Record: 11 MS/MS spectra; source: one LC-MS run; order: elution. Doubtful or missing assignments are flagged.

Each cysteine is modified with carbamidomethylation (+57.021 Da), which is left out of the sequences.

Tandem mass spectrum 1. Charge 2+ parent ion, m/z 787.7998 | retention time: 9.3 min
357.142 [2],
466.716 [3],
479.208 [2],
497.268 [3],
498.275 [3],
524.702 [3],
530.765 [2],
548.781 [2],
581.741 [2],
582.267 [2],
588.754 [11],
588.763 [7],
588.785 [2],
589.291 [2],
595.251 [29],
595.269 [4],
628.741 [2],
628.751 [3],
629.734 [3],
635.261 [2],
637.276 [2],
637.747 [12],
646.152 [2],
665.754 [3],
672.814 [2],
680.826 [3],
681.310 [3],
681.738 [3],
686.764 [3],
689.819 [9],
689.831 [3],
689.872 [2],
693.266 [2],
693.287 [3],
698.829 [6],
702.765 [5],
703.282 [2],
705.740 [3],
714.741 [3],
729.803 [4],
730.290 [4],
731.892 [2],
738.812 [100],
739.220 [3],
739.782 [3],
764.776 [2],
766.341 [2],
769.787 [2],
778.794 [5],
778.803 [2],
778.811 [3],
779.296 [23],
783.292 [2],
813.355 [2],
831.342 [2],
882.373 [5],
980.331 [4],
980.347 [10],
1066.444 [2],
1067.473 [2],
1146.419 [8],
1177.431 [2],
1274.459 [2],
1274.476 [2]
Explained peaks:
ion	m/z
y5	595.251
y10	1177.431
y11	1274.476
y11²⁺	637.747
b8	813.355
b9	980.347
b13²⁺	714.741
y5-H3PO4	497.268
y11-H3PO4²⁺	588.754
y11-H2O²⁺	628.741
y12-H2O²⁺	693.266
b9-H3PO4	882.373
b11-H3PO4	1146.419
b13-H3PO4²⁺	665.754
b13-H2O²⁺	705.740
p-H3PO4²⁺	738.812
p-H2O²⁺	778.794
p-NH3²⁺	779.296
internal PGSD	357.142
Best match: GNEPGSDRS(ph)PS(ph)PSK
Match probability: 65%
Also possible: GNEPGSDRS(ph)PSPS(ph)K (20%); anything else (15%)
Species: Homo sapiens; Measured neutral mass: 1573.585 Da

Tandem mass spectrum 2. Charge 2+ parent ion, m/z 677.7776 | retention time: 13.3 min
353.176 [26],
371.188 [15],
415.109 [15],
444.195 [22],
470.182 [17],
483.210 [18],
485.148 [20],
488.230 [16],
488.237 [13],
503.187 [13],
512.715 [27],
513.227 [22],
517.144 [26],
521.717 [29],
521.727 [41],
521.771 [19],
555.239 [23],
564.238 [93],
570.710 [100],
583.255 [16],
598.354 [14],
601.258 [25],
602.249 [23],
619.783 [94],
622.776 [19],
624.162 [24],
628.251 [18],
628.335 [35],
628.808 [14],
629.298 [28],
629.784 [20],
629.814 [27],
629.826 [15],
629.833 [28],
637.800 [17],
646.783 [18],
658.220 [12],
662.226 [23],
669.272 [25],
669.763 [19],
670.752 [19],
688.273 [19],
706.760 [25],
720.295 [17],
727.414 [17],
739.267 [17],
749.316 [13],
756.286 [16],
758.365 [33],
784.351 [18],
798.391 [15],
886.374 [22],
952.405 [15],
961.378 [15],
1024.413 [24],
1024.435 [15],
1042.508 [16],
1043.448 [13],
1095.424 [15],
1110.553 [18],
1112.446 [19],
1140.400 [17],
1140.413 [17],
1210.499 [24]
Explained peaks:
ion	m/z
y4	601.258
y5	688.273
y7	886.374
y9	1140.413
y9²⁺	570.710
y9-H3PO4²⁺	521.727
b4-H3PO4	371.188
p-NH3²⁺	669.272
Best match: TISS(ph)PTSCEHR
Match probability: 70%
Also possible: TIS(ph)SPTSCEHR (15%)
Species: Homo sapiens; Measured neutral mass: 1353.541 Da

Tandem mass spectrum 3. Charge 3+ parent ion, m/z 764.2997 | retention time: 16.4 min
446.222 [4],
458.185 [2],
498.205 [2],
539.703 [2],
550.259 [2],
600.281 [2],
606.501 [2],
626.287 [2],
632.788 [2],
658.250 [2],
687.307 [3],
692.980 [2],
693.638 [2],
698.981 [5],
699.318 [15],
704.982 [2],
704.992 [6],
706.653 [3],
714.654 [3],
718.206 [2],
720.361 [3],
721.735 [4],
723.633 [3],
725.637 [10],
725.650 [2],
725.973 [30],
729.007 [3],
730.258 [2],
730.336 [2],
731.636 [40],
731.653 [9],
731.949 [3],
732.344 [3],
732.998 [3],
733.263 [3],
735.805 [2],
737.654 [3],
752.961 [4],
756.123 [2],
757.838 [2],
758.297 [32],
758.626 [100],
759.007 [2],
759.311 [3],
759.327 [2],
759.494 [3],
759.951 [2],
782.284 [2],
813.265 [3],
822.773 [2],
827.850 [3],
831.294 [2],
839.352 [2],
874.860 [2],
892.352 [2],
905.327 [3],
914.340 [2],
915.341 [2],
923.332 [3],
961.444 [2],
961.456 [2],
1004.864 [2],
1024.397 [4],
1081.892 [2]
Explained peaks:
ion	m/z
y4	446.222
y9	961.444
y11²⁺	600.281
b12²⁺	730.258
b14²⁺	831.294
b16²⁺	923.332
y13-H3PO4²⁺	699.318
b12-NH3²⁺	721.735
b14-H3PO4²⁺	782.284
b14-NH3²⁺	822.773
b16-H2O²⁺	914.340
p-H3PO4³⁺	731.636
p-H2O³⁺	758.297
p-NH3³⁺	758.626
Best match: QRGS(ph)ETGS(ph)ETHESDLAPSDK
Match probability: 45%
Also possible: QRGS(ph)ET(ph)GSETHESDLAPSDK (15%); QRGSET(ph)GS(ph)ETHESDLAPSDK (10%); QRGS(ph)ETGSET(ph)HESDLAPSDK (10%); anything else (20%)
Measured neutral mass: 2289.877 Da

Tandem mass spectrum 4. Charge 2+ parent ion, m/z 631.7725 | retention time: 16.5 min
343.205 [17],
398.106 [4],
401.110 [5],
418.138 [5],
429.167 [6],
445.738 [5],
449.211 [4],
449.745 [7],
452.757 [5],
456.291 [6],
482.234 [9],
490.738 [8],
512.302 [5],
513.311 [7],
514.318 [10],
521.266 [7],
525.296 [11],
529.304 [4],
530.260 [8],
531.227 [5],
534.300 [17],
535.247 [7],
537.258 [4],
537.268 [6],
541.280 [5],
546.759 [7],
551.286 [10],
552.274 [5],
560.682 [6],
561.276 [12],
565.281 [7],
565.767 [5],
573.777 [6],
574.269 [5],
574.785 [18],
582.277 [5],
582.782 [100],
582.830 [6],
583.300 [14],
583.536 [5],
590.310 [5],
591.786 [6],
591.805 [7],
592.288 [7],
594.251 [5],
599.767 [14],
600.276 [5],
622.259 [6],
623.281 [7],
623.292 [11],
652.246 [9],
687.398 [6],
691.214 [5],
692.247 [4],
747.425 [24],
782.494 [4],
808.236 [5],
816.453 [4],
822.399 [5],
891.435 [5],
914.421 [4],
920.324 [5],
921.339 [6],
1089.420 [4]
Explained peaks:
ion	m/z
y3	343.205
y4	456.291
y5	513.311
y7	747.425
y8	914.421
y9²⁺	531.227
b8	920.324
y8-H3PO4	816.453
y9-H3PO4²⁺	482.234
b4-H3PO4	418.138
b6-H3PO4	652.246
p-H3PO4²⁺	582.782
p-CH4SO²⁺	599.767
Best match: SNM(ox)S(ph)PHGLPAR
Match probability: 99%
Mods: oxidation on M3 and phosphorylation on S4; Molecular formula: C48H80N17O19PS; Error: +2.4 ppm; Intensity explained: 38%; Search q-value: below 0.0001; Species: Homo sapiens; Measured neutral mass: 1261.530 Da

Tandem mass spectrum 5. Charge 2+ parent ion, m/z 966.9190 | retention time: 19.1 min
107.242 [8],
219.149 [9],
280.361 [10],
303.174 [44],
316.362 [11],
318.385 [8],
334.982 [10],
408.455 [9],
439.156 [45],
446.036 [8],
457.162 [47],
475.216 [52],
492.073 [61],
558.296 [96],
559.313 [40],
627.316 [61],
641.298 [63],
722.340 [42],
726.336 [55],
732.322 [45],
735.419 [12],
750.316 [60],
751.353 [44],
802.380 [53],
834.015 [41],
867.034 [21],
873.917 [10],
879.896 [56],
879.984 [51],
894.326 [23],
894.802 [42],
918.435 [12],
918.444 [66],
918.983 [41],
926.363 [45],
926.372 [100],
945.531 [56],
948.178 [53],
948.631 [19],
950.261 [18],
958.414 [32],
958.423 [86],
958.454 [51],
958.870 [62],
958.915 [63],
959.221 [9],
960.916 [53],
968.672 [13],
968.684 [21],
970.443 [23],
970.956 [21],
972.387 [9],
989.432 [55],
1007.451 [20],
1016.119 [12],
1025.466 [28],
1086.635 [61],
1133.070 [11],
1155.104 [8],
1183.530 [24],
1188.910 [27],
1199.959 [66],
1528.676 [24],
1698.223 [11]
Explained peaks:
ion	m/z
y2	303.174
y5	558.296
y8	926.372
y11	1183.530
y18²⁺	879.896
b9	750.316
b12	1007.451
y6-H3PO4	627.316
y17-H3PO4²⁺	802.380
b9-H2O	732.322
b12-H2O	989.432
p-NH3²⁺	958.414
Best match: SSGSSSSGLGTVSNS(ph)PASQR
Match probability: 85%
Also possible: anything else (15%)
Mods: phosphorylation on S15; Molecular formula: C71H122N25O36P; Error: +0.6 ppm; Intensity explained: 28%; Species: Homo sapiens; Measured neutral mass: 1931.823 Da

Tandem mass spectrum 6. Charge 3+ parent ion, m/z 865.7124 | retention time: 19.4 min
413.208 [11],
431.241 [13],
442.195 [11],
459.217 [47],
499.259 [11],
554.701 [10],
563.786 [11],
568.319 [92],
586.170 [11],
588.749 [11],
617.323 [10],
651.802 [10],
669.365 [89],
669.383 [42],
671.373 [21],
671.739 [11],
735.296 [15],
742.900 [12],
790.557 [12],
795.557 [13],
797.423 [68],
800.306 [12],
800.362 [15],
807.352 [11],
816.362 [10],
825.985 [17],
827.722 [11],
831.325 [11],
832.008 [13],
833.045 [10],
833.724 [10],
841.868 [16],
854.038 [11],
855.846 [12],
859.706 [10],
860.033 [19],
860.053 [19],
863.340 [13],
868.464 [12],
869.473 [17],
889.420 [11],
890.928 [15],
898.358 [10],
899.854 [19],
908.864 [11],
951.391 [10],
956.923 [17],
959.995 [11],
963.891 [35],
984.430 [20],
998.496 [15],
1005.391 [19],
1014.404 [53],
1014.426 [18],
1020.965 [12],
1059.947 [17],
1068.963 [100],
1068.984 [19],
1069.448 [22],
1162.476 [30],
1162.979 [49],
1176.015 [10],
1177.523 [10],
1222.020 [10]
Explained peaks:
ion	m/z
y5	568.319
y6	669.365
y7	797.423
y8	868.464
y9²⁺	499.259
y10²⁺	563.786
y19²⁺	1068.963
b5	459.217
b14²⁺	735.296
b17²⁺	899.854
b18²⁺	963.891
b19²⁺	1014.404
b22²⁺	1162.476
y19-H2O²⁺	1059.947
b5-NH3	442.195
b11-H3PO4	998.496
b19-H2O²⁺	1005.391
p-H3PO4³⁺	833.045
p-H2O³⁺	859.706
p-NH3³⁺	860.033
b22²⁺+i	1162.979
Best match: SASNVPSGKS(ph)TDEEEEAQTPQAPR
Match probability: 40%
Also possible: SASNVPS(ph)GKSTDEEEEAQTPQAPR (35%); SASNVPSGKST(ph)DEEEEAQTPQAPR (15%)
Species: Homo sapiens; Measured neutral mass: 2594.115 Da

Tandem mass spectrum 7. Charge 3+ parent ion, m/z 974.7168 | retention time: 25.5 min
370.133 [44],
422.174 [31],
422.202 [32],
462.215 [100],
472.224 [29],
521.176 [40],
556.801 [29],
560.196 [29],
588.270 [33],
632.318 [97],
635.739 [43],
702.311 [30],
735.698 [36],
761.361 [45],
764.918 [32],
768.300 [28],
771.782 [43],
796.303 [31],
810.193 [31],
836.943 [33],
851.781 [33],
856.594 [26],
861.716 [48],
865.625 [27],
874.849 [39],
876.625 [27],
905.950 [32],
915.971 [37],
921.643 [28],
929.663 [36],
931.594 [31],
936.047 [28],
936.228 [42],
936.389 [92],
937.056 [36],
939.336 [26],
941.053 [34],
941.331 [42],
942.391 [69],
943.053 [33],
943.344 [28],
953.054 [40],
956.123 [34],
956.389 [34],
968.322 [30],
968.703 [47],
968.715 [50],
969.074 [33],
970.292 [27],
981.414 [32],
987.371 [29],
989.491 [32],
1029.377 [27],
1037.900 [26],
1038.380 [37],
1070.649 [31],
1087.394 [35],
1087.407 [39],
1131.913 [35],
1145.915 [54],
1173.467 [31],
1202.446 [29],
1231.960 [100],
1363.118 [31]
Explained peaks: nothing assigned
Best match: no reliable match
Measured neutral mass: 2921.129 Da

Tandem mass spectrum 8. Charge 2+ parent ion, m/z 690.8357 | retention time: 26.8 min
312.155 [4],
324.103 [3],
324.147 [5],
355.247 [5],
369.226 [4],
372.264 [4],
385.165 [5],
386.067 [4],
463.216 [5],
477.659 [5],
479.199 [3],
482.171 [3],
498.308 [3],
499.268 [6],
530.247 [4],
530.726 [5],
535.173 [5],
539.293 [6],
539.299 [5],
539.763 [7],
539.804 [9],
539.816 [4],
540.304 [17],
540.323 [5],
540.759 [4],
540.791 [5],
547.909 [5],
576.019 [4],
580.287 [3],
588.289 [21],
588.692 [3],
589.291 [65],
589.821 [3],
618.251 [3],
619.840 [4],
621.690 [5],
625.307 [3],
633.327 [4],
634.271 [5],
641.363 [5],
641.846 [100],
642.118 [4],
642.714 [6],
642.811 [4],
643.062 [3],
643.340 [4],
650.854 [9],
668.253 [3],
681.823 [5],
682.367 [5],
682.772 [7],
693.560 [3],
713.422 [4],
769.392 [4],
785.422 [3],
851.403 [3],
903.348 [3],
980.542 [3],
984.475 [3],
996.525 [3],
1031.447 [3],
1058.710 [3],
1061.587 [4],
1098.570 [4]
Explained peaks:
ion	m/z
y6	713.422
b2	324.103
b4	482.171
b6	668.253
p-H3PO4²⁺	641.846
p-H2O²⁺	681.823
Best match: RS(ph)ASADNLTLPR
Match probability: 50%
Also possible: RSAS(ph)ADNLTLPR (30%); RSASADNLT(ph)LPR (10%)
Species: Homo sapiens; Measured neutral mass: 1379.657 Da

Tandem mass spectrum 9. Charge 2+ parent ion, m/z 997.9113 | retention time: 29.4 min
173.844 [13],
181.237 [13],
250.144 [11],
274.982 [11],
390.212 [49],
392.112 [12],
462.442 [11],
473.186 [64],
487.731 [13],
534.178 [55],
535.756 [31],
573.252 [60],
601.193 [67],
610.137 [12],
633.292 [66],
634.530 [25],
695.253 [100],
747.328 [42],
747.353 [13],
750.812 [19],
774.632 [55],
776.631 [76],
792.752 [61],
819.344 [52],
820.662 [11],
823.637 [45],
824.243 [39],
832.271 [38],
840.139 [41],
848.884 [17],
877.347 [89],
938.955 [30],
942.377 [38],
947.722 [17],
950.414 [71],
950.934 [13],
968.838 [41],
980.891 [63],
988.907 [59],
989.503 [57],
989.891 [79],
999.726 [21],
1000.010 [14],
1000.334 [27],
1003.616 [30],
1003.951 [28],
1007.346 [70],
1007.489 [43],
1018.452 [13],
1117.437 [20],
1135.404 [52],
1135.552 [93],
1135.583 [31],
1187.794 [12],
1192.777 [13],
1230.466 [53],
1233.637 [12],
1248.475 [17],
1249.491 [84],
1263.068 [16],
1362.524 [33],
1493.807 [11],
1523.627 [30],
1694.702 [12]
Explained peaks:
ion	m/z
y4	390.212
y6	633.292
y7	747.328
y10	1135.552
y14²⁺	819.344
b4	473.186
b8	1007.346
b9	1135.404
b10	1248.475
b11	1362.524
b10-H2O	1230.466
p-H2O²⁺	988.907
Best match: IEDDGSY(ph)FQINQDGGTR
Match probability: 95%
Mods: phosphorylation on Y7; Molecular formula: C80H120N23O35P; Error: +1.3 ppm; Intensity explained: 27%; Species: Homo sapiens; Measured neutral mass: 1993.808 Da

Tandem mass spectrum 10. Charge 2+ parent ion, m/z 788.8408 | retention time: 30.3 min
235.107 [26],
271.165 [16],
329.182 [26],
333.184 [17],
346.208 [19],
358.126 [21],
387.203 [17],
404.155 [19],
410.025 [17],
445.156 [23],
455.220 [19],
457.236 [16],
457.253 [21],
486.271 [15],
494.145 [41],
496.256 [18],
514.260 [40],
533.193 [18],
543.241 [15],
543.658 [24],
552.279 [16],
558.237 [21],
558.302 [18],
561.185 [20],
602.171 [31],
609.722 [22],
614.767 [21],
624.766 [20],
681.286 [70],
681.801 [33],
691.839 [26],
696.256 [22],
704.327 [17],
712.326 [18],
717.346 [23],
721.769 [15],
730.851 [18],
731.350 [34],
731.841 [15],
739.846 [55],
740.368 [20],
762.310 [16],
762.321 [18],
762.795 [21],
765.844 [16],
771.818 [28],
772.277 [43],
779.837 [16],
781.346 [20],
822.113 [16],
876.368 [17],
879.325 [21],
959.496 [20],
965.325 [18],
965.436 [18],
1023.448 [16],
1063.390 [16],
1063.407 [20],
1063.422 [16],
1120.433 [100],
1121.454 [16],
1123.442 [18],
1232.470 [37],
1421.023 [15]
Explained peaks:
ion	m/z
y3	496.256
y5	712.326
y6	879.325
y8	1063.407
y9	1120.433
y11²⁺	681.286
b3	329.182
b4	457.236
b5	514.260
y6-H3PO4	781.346
y8-H3PO4	965.436
p-H3PO4²⁺	739.846
p-H2O²⁺	779.837
Best match: SQLQGPSS(ph)SEYWK
Match probability: 90%
Also possible: SQLQGPS(ph)SSEYWK (5%); SQLQGPSSS(ph)EYWK (5%)
Mods: phosphorylation on S8; Molecular formula: C66H98N17O26P; Error: +4.1 ppm; Intensity explained: 29%; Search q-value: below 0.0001; Species: Homo sapiens; Measured neutral mass: 1575.667 Da

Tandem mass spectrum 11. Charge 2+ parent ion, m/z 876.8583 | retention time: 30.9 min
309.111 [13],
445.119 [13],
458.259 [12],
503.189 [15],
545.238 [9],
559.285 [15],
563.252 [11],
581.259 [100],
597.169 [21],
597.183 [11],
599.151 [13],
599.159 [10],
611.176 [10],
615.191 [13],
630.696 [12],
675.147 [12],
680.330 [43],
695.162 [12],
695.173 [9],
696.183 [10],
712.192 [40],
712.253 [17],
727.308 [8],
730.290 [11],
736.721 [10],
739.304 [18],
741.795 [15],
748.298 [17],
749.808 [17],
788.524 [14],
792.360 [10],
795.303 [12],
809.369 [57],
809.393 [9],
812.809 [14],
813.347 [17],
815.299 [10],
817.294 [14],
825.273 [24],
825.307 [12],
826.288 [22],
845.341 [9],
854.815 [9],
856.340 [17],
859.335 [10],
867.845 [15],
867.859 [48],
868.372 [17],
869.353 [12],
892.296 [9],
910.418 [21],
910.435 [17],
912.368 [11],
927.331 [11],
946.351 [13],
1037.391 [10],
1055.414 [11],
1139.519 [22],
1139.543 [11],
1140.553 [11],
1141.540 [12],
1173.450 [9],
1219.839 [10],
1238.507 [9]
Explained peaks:
ion	m/z
y5	581.259
y6	680.330
y7	809.369
y8	910.418
y12²⁺	748.298
y5-H2O	563.252
y12-H2O²⁺	739.304
b4-H2O	597.169
b5-H2O	712.192
b6-H2O	825.273
p-H2O²⁺	867.845
Best match: EQNY(ph)DLTEVSESMK
Match probability: 90%
Mods: phosphorylation on Y4; Molecular formula: C69H110N17O32PS; Error: +3.4 ppm; Intensity explained: 35%; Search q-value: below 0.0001; Species: Homo sapiens; Measured neutral mass: 1751.702 Da

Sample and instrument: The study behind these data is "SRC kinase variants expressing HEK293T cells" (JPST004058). Material from Homo sapiens was analysed. Recorded for this sample: strain: HEK293T; material: cell lysate; extract: TiO2 phosphopeptide enrichment. Cleavage enzyme: trypsin.